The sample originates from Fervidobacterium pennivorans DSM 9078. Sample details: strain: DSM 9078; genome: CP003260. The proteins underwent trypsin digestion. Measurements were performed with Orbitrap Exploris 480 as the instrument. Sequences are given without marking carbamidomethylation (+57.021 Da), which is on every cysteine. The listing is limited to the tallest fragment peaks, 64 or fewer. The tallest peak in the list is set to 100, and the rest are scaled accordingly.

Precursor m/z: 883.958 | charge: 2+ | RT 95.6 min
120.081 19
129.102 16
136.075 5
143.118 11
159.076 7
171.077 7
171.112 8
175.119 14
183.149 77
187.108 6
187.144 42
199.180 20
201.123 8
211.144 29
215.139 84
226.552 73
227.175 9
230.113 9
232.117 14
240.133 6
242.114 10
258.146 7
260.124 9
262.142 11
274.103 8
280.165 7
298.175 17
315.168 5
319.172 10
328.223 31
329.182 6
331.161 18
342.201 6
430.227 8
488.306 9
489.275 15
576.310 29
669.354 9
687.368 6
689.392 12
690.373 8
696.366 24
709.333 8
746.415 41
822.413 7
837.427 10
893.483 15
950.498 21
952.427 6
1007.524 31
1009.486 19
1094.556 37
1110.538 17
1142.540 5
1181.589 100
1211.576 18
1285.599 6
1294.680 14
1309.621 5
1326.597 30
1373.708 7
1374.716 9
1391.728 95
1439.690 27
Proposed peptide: TLIIDTTGDFSDLIDK
Probability: 99%
Mods: none
Elemental formula: C78H127N17O29
Matched intensity: 30%
Backbone bonds with an ion: 10 of 15
Protein match: Uncharacterized protein involved in exopolysaccharide biosynthesis (Ferpe_0101, H9U9S0)
Location: 550-565
Taxon: Fervidobacterium pennivorans
Measured neutral mass: 1765.901 Da
Residues the ladder does not order: T1-L2, G8-D9, S11-D12, D15-K16
Labelled peaks:
Imm-F	120.081
y(1)-H2O+	129.102
a(2)+	187.144
b(2)+	215.139
int. TTG-H2O	242.114
int. TTG	260.124
y(2)+	262.142
int. TGD	274.103
b(3)+	328.223
int. IID	342.201
y(4)+	488.306
y(6)+	690.373
y(7)+	837.427
y(9)+	1009.486
y(10)+	1110.538
y(11)+	1211.576
y(12)+	1326.597
y(13)+	1439.690